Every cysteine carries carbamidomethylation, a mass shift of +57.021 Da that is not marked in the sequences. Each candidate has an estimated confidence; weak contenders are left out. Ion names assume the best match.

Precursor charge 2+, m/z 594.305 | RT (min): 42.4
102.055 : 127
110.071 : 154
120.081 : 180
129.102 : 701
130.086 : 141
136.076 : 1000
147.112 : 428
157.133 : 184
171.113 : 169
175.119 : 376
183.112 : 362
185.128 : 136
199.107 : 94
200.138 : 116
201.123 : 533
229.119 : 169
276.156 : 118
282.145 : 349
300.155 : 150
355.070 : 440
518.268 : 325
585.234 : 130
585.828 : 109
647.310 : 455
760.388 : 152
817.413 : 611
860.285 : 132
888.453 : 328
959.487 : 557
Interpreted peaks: 175.119 (y1), 518.268 (y5), 647.310 (y6), 760.388 (y7), 817.413 (y8), 888.453 (y9), 959.487 (y10), 229.119 (b2), 300.155 (b3), 282.145 (b3-H2O), 102.055 (a1), 201.123 (a2), 171.113 (int VA)
Shortlist:
* EVAAGLEASGQR, 0.99
Calculated mass: 1186.5942 Da
Matched intensity: 49%
Bond coverage: 7 of 11
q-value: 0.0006
Neutral mass: 1186.595 Da
Residues whose order the peaks leave open: E1-V2, A8-Q11

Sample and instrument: Enzyme used for proteolysis: trypsin. Instrument: Q Exactive.